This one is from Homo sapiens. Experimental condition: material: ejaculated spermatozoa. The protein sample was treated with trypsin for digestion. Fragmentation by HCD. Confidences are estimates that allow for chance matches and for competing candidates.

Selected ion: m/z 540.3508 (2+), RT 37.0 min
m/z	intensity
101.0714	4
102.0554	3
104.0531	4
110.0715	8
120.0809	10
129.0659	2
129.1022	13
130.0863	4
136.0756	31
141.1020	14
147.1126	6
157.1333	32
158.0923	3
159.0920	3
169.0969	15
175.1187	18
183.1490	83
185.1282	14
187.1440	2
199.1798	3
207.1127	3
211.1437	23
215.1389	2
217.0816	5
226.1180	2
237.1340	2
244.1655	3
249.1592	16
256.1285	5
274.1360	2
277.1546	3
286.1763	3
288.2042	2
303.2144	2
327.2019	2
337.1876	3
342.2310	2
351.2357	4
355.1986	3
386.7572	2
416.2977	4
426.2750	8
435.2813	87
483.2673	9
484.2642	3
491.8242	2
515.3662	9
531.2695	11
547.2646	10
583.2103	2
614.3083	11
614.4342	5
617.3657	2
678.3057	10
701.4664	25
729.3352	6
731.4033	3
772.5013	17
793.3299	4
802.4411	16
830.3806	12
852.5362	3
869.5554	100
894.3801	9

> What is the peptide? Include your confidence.
PIPASVVLKR [99%]

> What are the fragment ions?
[(175.12, "y1+"), (303.21, "y2+"), (416.30, "y3+"), (515.37, "y4+"), (614.43, "y5+"), (701.47, "y6+"), (351.24, "y6++"), (772.50, "y7+"), (386.76, "y7++"), (869.56, "y8+"), (435.28, "y8++"), (491.82, "y9++"), (211.14, "b2+"), (158.09, "y1-NH3+"), (342.23, "y6-H2O++"), (852.54, "y8-NH3+"), (426.28, "y8-H2O++"), (183.15, "a2+"), (141.10, "internal PA-CO"), (169.10, "internal PA"), (256.13, "internal PAS"), (286.18, "internal SVV"), (355.20, "internal PASV")]

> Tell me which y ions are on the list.
y1, y2, y3, y4, y5, y6, y7, y8 and y9.

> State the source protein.
A-kinase anchor protein 4 (AKAP4, Q5JQC9), residues 360 to 369.

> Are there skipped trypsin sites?
The count is 1, after K9.